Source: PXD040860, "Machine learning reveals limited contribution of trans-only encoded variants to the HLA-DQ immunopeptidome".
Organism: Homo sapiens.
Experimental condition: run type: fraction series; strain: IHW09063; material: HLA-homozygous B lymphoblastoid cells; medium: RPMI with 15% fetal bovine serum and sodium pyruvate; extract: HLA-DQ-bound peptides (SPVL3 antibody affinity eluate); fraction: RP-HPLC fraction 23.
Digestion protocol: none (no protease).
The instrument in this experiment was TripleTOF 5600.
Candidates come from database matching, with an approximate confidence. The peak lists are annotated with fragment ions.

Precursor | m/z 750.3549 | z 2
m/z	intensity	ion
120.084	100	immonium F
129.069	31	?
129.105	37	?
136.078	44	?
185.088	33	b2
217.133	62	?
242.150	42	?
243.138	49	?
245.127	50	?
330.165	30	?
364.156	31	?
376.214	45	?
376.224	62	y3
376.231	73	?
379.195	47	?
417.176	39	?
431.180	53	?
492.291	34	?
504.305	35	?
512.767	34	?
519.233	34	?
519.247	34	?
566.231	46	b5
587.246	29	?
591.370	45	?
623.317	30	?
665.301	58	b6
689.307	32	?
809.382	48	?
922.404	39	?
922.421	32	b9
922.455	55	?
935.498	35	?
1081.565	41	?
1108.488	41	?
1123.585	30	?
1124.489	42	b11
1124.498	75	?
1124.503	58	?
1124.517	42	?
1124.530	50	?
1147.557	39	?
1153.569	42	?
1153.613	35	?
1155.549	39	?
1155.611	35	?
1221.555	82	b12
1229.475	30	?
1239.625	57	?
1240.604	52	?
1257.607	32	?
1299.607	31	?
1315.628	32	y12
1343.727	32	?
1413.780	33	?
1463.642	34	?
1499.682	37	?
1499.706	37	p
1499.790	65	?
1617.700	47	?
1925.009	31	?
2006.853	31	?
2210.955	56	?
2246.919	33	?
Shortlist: {"SPEHDVSGISDPFL": "90%"}
PTMs: none; Formula: C66H98N16O24; Calculated monoisotopic mass: 1498.6940 Da; Error: +0.8 ppm; Bond coverage: 6 of 13; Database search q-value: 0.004; Organism: Homo sapiens; Precursor neutral mass: 1498.695 Da